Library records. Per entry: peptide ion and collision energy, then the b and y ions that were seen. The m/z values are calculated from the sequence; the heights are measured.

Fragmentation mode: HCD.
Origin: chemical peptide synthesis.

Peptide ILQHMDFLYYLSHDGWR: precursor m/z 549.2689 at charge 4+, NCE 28
[175.119,4] y1
[227.175,22] b2
[335.656,11] y5 2+
[369.684,5] b6 2+
[379.172,16] y6 2+
[399.521,6] y9 3+
[418.220,12] y3
[435.714,22] y7 2+
[437.216,4] y10 3+
[492.293,4] b4
[517.246,62] y8 2+
[533.247,11] y4
[598.778,100] y9 2+
[613.947,31] y14 3+
[655.320,25] y10 2+
[656.633,18] y15 3+
[670.306,14] y5
[694.328,80] y16 3+
[728.854,12] y11 2+
[738.360,15] b6
[757.338,24] y6
[786.367,9] y12 2+
[851.888,9] y13 2+
[870.422,15] y7
[885.429,36] b7
[920.417,14] y14 2+
[998.513,13] b8
[1033.485,7] y8

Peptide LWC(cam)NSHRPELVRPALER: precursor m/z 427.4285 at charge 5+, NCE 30
[175.119,20] y1
[300.171,2] b2
[304.162,2] y2
[393.900,6] y10 3+
[417.246,3] y3
[420.756,2] y7 2+
[445.933,9] y11 3+
[477.298,12] y8 2+
[491.620,24] y12 3+
[520.630,30] y13 3+
[541.819,6] y9 2+
[558.645,60] y14 3+
[585.336,14] y5
[590.346,31] y10 2+
[611.988,100] y15 3+

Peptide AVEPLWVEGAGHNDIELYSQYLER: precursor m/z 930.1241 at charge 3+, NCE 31
[171.113,100] b2
[175.119,21] y1
[300.155,20] b3
[304.162,11] y2
[417.246,13] y3
[479.735,2] y7 2+
[510.292,7] b5
[536.277,1] y8 2+
[580.309,20] y4
[696.372,12] b6
[708.367,15] y5
[738.349,1] b14 2+
[795.400,59] y6
[840.405,9] y13 2+
[859.413,1] b16 2+
[868.916,8] y14 2+
[904.434,5] y15 2+
[932.945,23] y16 2+
[958.463,51] y7
[997.466,30] y17 2+
[997.486,30] b18 2+
[1047.000,48] y18 2+
[1071.547,30] y8
[1140.040,48] y19 2+
[1196.582,14] y20 2+
[1200.589,35] y9
[1245.108,63] y21 2+
[1246.621,14] b12
[1309.630,6] y22 2+
[1313.674,12] y10
[1428.701,10] y11
[1542.743,14] y12
[1679.802,3] y13
[1736.824,5] y14
[1807.861,1] y15
[1864.882,4] y16
[1993.925,2] y17
[1993.965,2] b18

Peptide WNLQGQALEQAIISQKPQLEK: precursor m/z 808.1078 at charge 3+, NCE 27
[147.113,8] y1
[276.155,7] y2
[301.130,98] b2
[389.239,5] y3
[414.214,39] b3
[479.272,7] y8 2+
[517.298,1] y4
[535.814,6] y9 2+
[542.272,11] b4
[592.356,3] y10 2+
[599.294,5] b5
[614.351,37] y5
[627.874,3] y11 2+
[691.904,5] y12 2+
[727.352,5] b6
[742.446,10] y6
[756.425,16] y13 2+
[798.389,3] b7
[812.967,16] y14 2+
[848.486,31] y15 2+
[870.504,9] y7
[904.986,4] b16 2+
[911.473,3] b8
[912.515,14] y16 2+
[941.026,100] y17 2+
[953.513,2] b17 2+
[957.536,30] y8
[1005.055,49] y18 2+
[1061.597,49] y19 2+
[1070.620,27] y9
[1118.618,15] y20 2+
[1183.704,10] y10
[1254.742,7] y11
[1382.800,5] y12
[1511.843,6] y13
[1624.927,2] y14

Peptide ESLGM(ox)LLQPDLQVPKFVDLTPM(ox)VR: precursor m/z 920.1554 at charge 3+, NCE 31
[175.119,4] y1
[217.082,9] b2
[274.187,1] y2
[330.166,3] b3
[387.187,5] b4
[424.221,7] y7 2+
[518.276,13] y4
[534.223,10] b5
[619.323,13] y5
[647.307,10] b6
[659.863,27] y11 2+
[709.397,6] y12 2+
[732.407,20] y6
[760.391,7] b7
[773.427,3] y13 2+
[829.969,14] y14 2+
[847.434,12] y7
[887.482,4] y15 2+
[888.450,8] b8
[936.008,100] y16 2+
[946.503,9] y8
[1000.038,19] y17 2+
[1056.580,25] y18 2+
[1093.571,10] y9
[1100.529,1] b10
[1113.122,14] y19 2+
[1186.639,3] y20 2+
[1215.150,5] y21 2+
[1221.666,3] y10
[1318.719,50] y11
[1417.787,6] y12
[1545.846,2] y13
[1658.930,1] y14
[1871.010,3] y16

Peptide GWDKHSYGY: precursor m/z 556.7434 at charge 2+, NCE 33
[182.081,86] y1
[239.103,80] y2
[244.108,93] b2
[312.648,11] b5 2+
[356.164,21] b6 2+
[359.135,10] b3
[377.680,3] y6 2+
[402.166,11] y3
[435.193,20] y7 2+
[437.696,12] b7 2+
[466.206,17] b8 2+
[487.230,4] b4
[528.233,15] y8 2+
[624.289,10] b5
[626.257,44] y5
[711.321,47] b6
[754.352,32] y6
[869.379,100] y7
[874.384,18] b7
[931.406,15] b8

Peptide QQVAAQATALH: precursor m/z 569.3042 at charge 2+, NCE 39
[156.077,100] y1
[257.124,15] b2
[269.161,28] y2
[320.674,1] y6 2+
[340.198,11] y3
[356.193,4] b3
[427.230,1] b4
[441.246,14] y4
[498.267,1] b5
[512.283,11] y5
[626.326,1] b6
[640.341,3] y6
[711.378,7] y7
[782.416,8] y8
[881.484,3] y9

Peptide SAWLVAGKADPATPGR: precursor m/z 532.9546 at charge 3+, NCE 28
[159.076,9] b2
[165.100,1] y3 2+
[175.119,2] y1
[299.669,16] y6 2+
[329.193,14] y3
[345.156,38] b3
[357.182,1] y7 2+
[430.241,14] y4
[456.749,4] y9 2+
[458.240,17] b4
[485.259,24] y10 2+
[500.267,1] b10 2+
[501.278,7] y5
[520.778,54] y11 2+
[548.793,1] b11 2+
[557.308,5] b5
[570.312,100] y12 2+
[598.331,44] y6
[626.854,60] y13 2+
[628.345,3] b6
[634.835,1] b13 2+
[685.367,2] b7
[713.358,9] y7
[719.894,17] y14 2+
[784.395,11] y8
[912.490,2] y9
[969.511,2] y10
[999.526,7] b10
[1040.548,2] y11